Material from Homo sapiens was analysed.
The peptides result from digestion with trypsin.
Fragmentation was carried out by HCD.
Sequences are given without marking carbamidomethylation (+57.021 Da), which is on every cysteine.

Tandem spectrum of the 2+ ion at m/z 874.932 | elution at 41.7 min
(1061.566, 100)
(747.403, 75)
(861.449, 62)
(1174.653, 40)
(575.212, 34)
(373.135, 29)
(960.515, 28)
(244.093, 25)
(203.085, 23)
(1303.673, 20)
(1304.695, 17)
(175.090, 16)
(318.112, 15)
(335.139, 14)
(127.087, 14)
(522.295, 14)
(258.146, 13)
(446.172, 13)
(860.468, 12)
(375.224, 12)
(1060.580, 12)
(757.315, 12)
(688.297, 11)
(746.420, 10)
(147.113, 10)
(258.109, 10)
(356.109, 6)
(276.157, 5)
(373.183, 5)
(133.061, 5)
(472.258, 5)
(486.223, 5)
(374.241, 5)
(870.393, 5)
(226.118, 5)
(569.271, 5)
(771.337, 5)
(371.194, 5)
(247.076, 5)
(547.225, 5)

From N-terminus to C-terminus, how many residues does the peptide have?
15 amino acid residues.

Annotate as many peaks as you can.
| m/z | ion |
|---|---|
| 147.113 | y1 |
| 175.090 | a2 |
| 203.085 | b2 |
| 226.118 | internal-PQ |
| 244.093 | internal-DQ |
| 247.076 | internal-MD |
| 258.109 | internal-QE |
| 258.146 | y2-H2O |
| 276.157 | y2 |
| 318.112 | b3 |
| 371.194 | internal-QEI |
| 373.135 | internal-DQE |
| 375.224 | y3 |
| 446.172 | b4 |
| 472.258 | internal-PQFV |
| 486.223 | internal-DQEI |
| 522.295 | y4 |
| 575.212 | b5 |
| 688.297 | b6 |
| 747.403 | y6 |
| 771.337 | b7-H2O |
| 861.449 | y7 |
| 960.515 | y8 |
| 1061.566 | y9 |
| 1174.653 | y10 |

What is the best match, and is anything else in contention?
AMDQEITVNPQFVQ(deam)K
Reliability: 99%

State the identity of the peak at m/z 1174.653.
The peak at m/z 1174.653 is the ion y10, which here means the last 10 residues (ITVNPQFVQK), charge 1+.

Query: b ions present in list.
b2, b3, b4, b5 and b6.

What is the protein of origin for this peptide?
COP9 signalosome complex subunit 3 (COPS3, Q9UNS2), residues 392 to 406.

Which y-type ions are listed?
y1, y2, y3, y4, y6, y7, y8, y9 and y10.